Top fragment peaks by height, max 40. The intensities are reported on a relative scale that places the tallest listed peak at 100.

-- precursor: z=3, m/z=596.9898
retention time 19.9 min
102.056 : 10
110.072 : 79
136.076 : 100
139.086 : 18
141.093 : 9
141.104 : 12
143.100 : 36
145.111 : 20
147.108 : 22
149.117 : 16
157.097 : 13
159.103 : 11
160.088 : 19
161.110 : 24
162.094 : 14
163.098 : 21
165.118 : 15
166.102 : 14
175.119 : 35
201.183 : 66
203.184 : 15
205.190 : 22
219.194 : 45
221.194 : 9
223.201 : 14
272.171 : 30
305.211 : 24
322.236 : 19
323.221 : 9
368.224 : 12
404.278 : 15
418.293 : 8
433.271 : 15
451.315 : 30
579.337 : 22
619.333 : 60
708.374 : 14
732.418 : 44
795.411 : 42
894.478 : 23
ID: (+304.21)-QADLYVSEGLHPR, 0.99
Modified residues: an iTRAQ 8-plex tag on the N-terminus
Calculated monoisotopic mass: 1787.9473 Da
Bonds covered: 9 of 12
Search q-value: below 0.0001
Measured neutral mass: 1787.948 Da
Fragment assignments: {"136.076": "immonium Y", "110.072": "immonium H", "619.333": "b3", "732.418": "b4", "795.411": "y7", "175.119": "y1", "272.171": "y2", "305.211": "tag ion", "894.478": "y8", "579.337": "y5", "433.271": "b1", "708.374": "y6", "102.056": "immonium E"}

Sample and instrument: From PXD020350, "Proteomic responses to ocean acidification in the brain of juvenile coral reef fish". Sample source (organism): Acanthochromis polyacanthus. The sample: material: whole brain; time: juvenile, 5 weeks old; extract: protein, tryptic peptides, SCX fractionated; mixed channels: control and elevated CO2 (short-term, long-term, inter-generational) for sensitive and tolerant parental phenotypes. Digest: trypsin. Tandem mass spectra were obtained on Q Exactive HF.